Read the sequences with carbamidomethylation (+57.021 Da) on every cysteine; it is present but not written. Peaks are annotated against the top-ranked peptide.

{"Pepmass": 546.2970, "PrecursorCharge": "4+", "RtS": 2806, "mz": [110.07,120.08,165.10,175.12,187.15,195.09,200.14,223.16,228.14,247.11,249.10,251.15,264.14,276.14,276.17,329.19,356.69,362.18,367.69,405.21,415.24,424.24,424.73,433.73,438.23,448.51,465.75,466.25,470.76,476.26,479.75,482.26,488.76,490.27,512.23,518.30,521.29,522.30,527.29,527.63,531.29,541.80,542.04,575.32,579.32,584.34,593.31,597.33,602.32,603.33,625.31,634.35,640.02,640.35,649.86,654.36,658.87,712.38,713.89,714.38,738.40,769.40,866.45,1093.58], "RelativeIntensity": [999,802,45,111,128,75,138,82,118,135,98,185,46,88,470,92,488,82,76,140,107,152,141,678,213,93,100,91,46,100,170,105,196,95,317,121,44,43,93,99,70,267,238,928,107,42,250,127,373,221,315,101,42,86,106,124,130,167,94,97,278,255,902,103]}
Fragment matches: 175.12 -> y1 | 276.17 -> y2 | 405.21 -> y3 | 518.30 -> y4 | 575.32 -> y5 | 712.38 -> y6 | 356.69 -> y6++ | 769.40 -> y7 | 866.45 -> y8 | 433.73 -> y8++ | 490.27 -> y9++ | 1093.58 -> y10 | 654.36 -> y12++ | 482.26 -> y13+++ | 603.33 -> y16+++ | 247.11 -> b2 | 512.23 -> b4 | 625.31 -> b5 | 738.40 -> b6 | 438.23 -> b7++ | 488.76 -> b8++ | 602.32 -> b10++ | 658.87 -> b11++ | 424.73 -> y8-H2O++ | 713.89 -> y13-H2O++ | 714.38 -> y13-NH3++ | 479.75 -> b8-H2O++ | 649.86 -> b11-H2O++ | 541.80 -> parent-H2O++++ | 542.04 -> parent-NH3++++ | 195.09 -> GH internal | 200.14 -> LN-CO internal | 223.16 -> HL-CO internal | 228.14 -> LN internal | 251.15 -> HL internal | 276.14 -> FQ internal | 329.19 -> TLN internal | 110.07 -> imm H | 120.08 -> imm F
Sequences that fit:
1. [Acetyl]-GFQHLLHTLNLPGHGLETR [99%]
Calculated monoisotopic mass: 2181.1443 Da; Explained intensity: 82%; Cleavages seen: 17 of 18

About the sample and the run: Organism: Homo sapiens. Digestion enzyme: trypsin. The technique used to fragment the peptides was HCD.